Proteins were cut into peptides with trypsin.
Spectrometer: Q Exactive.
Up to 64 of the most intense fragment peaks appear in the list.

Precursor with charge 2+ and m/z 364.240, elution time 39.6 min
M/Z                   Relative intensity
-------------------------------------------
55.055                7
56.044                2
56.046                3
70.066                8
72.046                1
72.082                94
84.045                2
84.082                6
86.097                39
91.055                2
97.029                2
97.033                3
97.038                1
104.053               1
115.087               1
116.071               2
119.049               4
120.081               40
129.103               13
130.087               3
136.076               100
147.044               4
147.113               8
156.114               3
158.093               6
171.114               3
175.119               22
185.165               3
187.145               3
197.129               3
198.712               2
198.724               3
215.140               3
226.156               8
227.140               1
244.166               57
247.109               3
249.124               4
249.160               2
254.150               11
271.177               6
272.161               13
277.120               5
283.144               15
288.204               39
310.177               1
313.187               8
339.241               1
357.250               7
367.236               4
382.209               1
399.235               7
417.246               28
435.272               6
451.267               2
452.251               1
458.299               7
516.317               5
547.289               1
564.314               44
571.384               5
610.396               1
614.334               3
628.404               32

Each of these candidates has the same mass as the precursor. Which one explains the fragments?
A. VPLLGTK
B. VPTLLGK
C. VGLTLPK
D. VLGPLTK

It's C: VGLTLPK. Count the b and y ions that match: 3 for A, 3 for B, 6 for C and 4 for D.

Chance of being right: 0.99
Annotated peaks:
y1 147.113
y2 244.166
y3 357.250
y4 458.299
y5 571.384
y6 628.404
y1-NH3 130.087
y2-H2O 226.156
y2-NH3 227.140
y3-H2O 339.241
y6-H2O 610.396
a2 129.103
int(GLT-H2O) 254.150
int(GLT) 272.161
imm. P 70.066
imm. V 72.082
imm. K-NH3 84.082
imm. L/I 86.097